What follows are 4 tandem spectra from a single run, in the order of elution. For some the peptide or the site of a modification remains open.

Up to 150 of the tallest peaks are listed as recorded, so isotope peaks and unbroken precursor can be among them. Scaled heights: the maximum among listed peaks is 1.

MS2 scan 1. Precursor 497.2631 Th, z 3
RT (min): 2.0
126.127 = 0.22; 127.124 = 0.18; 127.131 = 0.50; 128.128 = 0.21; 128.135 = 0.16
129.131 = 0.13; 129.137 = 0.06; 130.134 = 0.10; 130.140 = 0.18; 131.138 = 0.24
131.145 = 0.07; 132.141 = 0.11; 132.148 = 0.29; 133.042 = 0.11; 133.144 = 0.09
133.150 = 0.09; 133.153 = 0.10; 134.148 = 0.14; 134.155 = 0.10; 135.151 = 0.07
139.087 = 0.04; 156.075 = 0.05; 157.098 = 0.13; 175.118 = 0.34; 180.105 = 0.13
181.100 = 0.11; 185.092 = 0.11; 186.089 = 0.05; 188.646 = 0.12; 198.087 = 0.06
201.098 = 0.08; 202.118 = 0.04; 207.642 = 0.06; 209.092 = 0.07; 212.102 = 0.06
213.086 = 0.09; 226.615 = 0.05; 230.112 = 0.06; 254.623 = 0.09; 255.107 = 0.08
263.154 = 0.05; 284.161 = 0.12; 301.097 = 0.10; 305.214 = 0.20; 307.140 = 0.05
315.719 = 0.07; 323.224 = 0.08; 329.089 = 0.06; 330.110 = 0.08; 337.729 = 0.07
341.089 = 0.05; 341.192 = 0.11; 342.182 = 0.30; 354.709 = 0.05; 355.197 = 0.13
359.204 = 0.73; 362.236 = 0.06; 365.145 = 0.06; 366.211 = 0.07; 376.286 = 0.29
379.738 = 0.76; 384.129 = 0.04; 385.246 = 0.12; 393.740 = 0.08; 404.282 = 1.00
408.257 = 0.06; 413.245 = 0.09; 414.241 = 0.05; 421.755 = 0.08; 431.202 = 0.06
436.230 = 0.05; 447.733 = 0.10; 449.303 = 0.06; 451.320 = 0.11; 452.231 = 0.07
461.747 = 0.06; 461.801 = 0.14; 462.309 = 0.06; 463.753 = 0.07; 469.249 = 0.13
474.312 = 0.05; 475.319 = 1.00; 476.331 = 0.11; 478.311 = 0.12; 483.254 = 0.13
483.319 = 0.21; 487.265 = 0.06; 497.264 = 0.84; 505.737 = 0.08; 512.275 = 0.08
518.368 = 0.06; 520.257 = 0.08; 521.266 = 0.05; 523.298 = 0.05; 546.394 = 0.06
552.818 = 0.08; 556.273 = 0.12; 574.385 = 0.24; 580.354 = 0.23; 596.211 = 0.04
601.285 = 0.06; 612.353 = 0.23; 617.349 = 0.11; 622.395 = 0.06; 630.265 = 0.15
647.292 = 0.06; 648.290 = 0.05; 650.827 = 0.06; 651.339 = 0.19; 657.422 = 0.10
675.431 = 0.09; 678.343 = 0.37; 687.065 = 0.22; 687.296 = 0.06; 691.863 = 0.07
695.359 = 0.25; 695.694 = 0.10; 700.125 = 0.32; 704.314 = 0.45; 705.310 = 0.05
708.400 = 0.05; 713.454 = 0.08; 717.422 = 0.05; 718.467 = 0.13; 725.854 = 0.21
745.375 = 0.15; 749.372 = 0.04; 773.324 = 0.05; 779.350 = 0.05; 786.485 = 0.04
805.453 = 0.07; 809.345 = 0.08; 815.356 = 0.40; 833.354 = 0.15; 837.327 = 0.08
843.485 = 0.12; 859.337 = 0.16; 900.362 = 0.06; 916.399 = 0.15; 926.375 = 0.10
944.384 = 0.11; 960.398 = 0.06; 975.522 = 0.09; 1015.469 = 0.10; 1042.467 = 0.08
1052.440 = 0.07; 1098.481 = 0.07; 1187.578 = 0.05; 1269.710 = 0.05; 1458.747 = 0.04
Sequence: [TMTpro]-VAVT[Dehydrated]EGC[Carbamidomethyl]QPSR
Probability correct: 65%
Close rivals: [TMTpro]-VAVTE[Dehydrated]GC[Carbamidomethyl]QPSR 25%
Precursor neutral mass: 1488.767 Da
Fragment ions for the first candidate: 126.13: tag reporter, 127.12: tag reporter, 127.13: tag reporter, 128.13: tag reporter, 128.14: tag reporter, 129.13: tag reporter, 129.14: tag reporter, 130.13: tag reporter, 130.14: tag reporter, 131.14: tag reporter, 131.15: tag reporter, 132.14: tag reporter, 132.15: tag reporter, 133.04: immonium C(cam), 133.14: tag reporter, 133.15: tag reporter, 133.15: tag reporter, 134.15: tag reporter, 134.16: tag reporter, 135.15: tag reporter, 157.10: PS-CO internal, 175.12: y(1), 180.11: y(3)^2+, 185.09: PS internal, 213.09: T[Dehydrated]E internal, 305.21: whole tag, 341.19: y(3)-H2O, 342.18: y(3)-NH3, 359.20: y(3), 376.29: a(1), 404.28: b(1), 469.25: y(4)-H2O, 475.32: b(2), 487.27: y(4), 497.26: prec^3+, 546.39: a(3), 574.39: b(3), 630.27: y(5)-NH3, 647.29: y(5), 648.29: y(5) 13C, 657.42: b(4), 687.30: y(6)-NH3, 704.31: y(6), 815.36: y(7)-H2O, 833.35: y(7), 843.49: b(6), 916.40: y(8), 1015.47: y(9)

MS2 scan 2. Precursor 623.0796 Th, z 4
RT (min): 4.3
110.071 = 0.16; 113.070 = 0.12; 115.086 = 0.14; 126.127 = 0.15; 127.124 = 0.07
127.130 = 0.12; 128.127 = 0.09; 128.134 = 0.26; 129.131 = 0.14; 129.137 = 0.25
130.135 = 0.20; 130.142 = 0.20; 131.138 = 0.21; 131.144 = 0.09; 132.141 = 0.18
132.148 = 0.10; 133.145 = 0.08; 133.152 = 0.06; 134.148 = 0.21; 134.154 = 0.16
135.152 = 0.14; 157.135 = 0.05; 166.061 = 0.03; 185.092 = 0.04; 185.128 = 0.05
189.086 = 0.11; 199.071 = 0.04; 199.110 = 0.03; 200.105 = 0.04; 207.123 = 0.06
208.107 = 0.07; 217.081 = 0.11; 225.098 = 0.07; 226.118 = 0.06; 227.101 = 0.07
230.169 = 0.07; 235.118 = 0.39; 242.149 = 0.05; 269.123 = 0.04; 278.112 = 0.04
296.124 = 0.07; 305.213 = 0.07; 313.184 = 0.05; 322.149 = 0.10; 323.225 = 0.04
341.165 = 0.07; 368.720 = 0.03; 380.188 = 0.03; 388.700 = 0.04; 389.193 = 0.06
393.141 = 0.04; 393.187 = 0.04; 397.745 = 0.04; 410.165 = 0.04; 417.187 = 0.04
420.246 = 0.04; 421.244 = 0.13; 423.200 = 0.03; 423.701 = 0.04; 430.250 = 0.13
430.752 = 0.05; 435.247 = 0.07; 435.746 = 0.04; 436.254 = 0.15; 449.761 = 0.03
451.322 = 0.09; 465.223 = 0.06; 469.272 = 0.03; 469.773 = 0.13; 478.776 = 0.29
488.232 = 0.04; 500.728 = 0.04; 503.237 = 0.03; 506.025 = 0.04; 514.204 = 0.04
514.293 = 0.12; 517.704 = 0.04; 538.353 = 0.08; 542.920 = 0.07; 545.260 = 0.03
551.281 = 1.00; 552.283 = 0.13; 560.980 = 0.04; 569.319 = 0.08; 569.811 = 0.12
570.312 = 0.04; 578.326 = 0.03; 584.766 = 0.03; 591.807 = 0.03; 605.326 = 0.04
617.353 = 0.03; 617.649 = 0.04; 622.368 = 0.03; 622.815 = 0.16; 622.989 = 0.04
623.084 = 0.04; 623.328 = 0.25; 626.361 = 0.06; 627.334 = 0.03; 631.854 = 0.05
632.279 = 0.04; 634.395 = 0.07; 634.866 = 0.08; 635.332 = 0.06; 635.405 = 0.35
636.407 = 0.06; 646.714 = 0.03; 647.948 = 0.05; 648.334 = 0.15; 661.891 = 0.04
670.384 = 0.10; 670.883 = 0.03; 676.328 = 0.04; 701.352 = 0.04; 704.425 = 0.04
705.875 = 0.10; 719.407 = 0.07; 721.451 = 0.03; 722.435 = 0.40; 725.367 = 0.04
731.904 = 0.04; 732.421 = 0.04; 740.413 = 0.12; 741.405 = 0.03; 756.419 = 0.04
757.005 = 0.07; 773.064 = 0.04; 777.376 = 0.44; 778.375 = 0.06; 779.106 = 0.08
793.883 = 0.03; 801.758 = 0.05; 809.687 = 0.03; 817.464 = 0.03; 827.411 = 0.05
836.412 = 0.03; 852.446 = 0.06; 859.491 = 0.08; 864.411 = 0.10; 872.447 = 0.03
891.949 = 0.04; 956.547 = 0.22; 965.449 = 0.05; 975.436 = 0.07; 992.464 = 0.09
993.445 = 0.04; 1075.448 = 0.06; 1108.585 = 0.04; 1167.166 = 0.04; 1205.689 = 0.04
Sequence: [TMTpro]-MDPESERALQ[Deamidated]APHSPSK[TMTpro]
Probability correct: 50%
Close rivals: [TMTpro]-MDPESERALQAPHSPSK[TMTpro] picked at isotope +1 40%
Precursor neutral mass: 2488.289 Da
Fragment ions for the first candidate: 110.07: immonium H, 126.13: tag reporter, 127.12: tag reporter, 127.13: tag reporter, 128.13: tag reporter, 128.13: tag reporter, 129.13: tag reporter, 129.14: tag reporter, 130.14: tag reporter, 130.14: tag reporter, 131.14: tag reporter, 131.14: tag reporter, 132.14: tag reporter, 132.15: tag reporter, 133.15: tag reporter, 133.15: tag reporter, 134.15: tag reporter, 134.15: tag reporter, 135.15: tag reporter, 157.14: AL-CO internal, 185.09: SP internal, 185.13: AL internal, 189.09: ES-CO internal, 199.07: ES-H2O internal, 207.12: PH-CO internal, 217.08: ES internal, 225.10: HS internal, 227.10: PE internal, 235.12: PH internal, 305.21: whole tag, 322.15: PHS internal, 393.19: APHS internal, 421.24: y(5)-H2O^2+, 430.25: y(5)^2+, 430.75: y(5)^2+ 13C, 436.25: b(1), 451.32: y(1), 469.77: y(6)-H2O^2+, 478.78: y(6)^2+, 514.29: y(7)^2+, 538.35: y(2), 551.28: b(2), 552.28: b(2) 13C, 569.81: y(8)-H2O^2+, 570.31: y(8)-H2O^2+ 13C, 635.41: y(3), 636.41: y(3) 13C, 648.33: b(3), 704.43: y(4)-H2O, 722.44: y(4), 740.41: y(11)-NH3^2+, 777.38: b(4), 778.38: b(4) 13C, 836.41: a(5), 859.49: y(5), 864.41: b(5), 956.55: y(6), 965.45: a(6), 975.44: b(6)-H2O, 993.45: b(6)

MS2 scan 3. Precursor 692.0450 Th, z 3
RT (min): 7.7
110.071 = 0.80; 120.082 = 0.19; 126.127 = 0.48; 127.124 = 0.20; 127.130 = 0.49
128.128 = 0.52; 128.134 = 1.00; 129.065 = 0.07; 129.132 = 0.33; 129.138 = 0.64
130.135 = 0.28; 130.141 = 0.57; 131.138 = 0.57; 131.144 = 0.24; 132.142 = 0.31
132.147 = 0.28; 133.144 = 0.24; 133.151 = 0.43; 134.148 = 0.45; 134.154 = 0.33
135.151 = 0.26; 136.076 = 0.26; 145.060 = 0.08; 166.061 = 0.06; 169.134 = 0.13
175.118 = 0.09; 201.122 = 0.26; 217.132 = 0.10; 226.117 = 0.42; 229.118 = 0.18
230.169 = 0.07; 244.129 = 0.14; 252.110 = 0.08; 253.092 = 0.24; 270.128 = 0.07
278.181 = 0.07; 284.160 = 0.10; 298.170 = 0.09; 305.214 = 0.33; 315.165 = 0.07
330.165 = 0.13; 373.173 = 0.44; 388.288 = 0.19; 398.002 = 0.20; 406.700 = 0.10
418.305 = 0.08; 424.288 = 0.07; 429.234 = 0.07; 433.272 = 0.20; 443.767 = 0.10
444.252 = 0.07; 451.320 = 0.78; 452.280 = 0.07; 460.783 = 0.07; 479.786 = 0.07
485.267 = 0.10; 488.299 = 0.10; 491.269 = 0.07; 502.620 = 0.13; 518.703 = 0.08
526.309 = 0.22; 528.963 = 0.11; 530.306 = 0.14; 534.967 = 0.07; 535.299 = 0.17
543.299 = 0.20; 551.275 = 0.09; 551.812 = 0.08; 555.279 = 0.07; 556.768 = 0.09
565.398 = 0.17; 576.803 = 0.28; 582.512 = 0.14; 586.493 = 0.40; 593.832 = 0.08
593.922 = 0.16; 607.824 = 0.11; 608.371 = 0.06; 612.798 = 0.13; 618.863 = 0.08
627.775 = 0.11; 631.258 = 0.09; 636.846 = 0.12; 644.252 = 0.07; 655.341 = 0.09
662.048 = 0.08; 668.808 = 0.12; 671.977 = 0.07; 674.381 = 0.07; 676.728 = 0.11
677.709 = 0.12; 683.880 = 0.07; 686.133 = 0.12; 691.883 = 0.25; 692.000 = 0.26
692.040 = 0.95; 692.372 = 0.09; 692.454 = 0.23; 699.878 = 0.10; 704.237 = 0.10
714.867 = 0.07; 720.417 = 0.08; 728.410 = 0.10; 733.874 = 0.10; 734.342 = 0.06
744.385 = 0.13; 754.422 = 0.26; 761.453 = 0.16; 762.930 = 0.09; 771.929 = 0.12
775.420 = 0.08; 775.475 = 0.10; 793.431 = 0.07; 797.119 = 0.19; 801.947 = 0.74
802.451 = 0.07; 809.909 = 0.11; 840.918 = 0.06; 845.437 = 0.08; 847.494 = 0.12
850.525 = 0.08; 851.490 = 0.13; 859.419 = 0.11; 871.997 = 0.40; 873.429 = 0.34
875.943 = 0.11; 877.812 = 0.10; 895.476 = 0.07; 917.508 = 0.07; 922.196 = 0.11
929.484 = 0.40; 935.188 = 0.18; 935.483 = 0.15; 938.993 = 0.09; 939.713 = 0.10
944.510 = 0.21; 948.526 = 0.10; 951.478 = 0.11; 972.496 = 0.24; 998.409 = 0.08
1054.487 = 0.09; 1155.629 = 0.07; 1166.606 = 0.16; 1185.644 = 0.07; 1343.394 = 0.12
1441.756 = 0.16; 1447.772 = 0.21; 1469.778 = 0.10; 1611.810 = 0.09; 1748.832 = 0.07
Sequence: [TMTpro]-FYEEVHDLERK[TMTpro] picked at isotope +1
Probability correct: 40%
Close rivals: anything else 60%
Precursor neutral mass: 2073.113 Da (M+1 peak)
Fragment ions: 110.07: immonium H, 120.08: immonium F, 126.13: tag reporter, 127.12: tag reporter, 127.13: tag reporter, 128.13: tag reporter, 128.13: tag reporter, 129.13: tag reporter, 129.14: tag reporter, 130.14: tag reporter, 130.14: tag reporter, 131.14: tag reporter, 131.14: tag reporter, 132.14: tag reporter, 132.15: tag reporter, 133.14: tag reporter, 133.15: tag reporter, 134.15: tag reporter, 134.15: tag reporter, 135.15: tag reporter, 136.08: immonium Y, 305.21: whole tag, 424.29: a(1), 451.32: y(1), 452.28: b(1), 555.28: b(6)^2+, 612.80: b(7)^2+, 744.39: b(3), 845.44: a(4), 873.43: b(4), 944.51: a(5), 972.50: b(5), 1441.76: y(9)-NH3

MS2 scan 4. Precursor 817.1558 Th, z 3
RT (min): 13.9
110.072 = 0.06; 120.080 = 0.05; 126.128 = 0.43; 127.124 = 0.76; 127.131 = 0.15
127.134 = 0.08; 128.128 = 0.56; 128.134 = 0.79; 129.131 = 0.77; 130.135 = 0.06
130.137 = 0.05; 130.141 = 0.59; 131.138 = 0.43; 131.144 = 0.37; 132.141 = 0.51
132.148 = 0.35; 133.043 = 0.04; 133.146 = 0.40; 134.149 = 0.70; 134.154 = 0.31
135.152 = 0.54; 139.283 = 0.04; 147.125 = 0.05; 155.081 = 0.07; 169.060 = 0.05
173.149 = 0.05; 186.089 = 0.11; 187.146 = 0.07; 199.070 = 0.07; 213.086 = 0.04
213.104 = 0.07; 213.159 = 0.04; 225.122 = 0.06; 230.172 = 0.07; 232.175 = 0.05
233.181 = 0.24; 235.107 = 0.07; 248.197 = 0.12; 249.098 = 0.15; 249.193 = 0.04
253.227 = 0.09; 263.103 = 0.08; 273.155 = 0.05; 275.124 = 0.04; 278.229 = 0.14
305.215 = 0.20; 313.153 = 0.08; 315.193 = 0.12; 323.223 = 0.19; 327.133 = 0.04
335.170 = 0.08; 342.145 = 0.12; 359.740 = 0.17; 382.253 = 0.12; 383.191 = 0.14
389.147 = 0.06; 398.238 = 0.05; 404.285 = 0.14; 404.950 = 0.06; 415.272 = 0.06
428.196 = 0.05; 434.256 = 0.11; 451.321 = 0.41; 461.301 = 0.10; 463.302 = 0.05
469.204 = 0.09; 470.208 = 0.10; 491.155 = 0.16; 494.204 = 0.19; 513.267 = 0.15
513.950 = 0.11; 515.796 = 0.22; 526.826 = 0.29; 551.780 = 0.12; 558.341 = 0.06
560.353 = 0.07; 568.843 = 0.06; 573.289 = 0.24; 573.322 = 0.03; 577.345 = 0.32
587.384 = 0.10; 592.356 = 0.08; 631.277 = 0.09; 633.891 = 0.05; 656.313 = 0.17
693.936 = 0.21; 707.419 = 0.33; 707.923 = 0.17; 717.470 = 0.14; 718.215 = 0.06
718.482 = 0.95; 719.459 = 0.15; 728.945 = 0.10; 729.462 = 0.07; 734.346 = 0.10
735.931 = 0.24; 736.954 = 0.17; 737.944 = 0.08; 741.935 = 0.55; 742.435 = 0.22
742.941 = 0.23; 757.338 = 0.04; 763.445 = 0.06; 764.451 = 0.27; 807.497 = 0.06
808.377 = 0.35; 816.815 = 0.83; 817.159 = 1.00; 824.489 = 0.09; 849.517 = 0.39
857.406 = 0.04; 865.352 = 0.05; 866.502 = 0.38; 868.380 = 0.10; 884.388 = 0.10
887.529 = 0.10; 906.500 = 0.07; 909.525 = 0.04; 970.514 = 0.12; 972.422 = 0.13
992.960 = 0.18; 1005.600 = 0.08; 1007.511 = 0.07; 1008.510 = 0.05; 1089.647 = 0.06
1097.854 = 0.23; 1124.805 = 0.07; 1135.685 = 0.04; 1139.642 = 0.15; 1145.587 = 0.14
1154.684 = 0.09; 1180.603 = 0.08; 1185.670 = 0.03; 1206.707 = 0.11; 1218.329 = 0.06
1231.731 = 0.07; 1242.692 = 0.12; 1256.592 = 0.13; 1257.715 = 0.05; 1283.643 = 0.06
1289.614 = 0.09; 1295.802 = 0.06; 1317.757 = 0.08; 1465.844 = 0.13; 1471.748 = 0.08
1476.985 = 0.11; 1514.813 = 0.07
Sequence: [TMTpro]-WK[TMTpro]ETLFSVMPGLK[TMTpro] picked at isotope +1
Probability correct: 99%
Precursor neutral mass: 2448.446 Da (M+1 peak)
Fragment ions: 120.08: immonium F, 126.13: tag reporter, 127.12: tag reporter, 127.13: tag reporter, 127.13: tag reporter, 128.13: tag reporter, 128.13: tag reporter, 129.13: tag reporter, 130.14: tag reporter, 130.14: tag reporter, 130.14: tag reporter, 131.14: tag reporter, 131.14: tag reporter, 132.14: tag reporter, 132.15: tag reporter, 133.15: tag reporter, 134.15: tag reporter, 134.15: tag reporter, 135.15: tag reporter, 305.22: whole tag, 359.74: y(4)^2+, 451.32: y(1), 463.30: a(1), 526.83: b(3)^2+, 568.84: b(4)-NH3^2+, 577.35: b(4)^2+, 633.89: b(5)^2+, 707.42: b(6)^2+, 707.92: b(6)^2+ 13C, 718.48: y(4), 741.94: b(7)-H2O^2+, 742.44: b(7)-H2O^2+ 13C, 742.94: b(7)-H2O^2+ 13C2, 763.45: y(11)^2+, 849.52: y(5), 1135.69: b(4)-H2O

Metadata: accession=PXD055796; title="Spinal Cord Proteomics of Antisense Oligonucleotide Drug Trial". The sample under study is from Homo sapiens. Experimental condition: run type: fraction series; material: spinal cord tissue; extract: high-pH reversed-phase peptide fraction; fraction: 62. The peptides come from proteins digested with trypsin. Instrument and fragmentation method: Orbitrap Astral, HCD.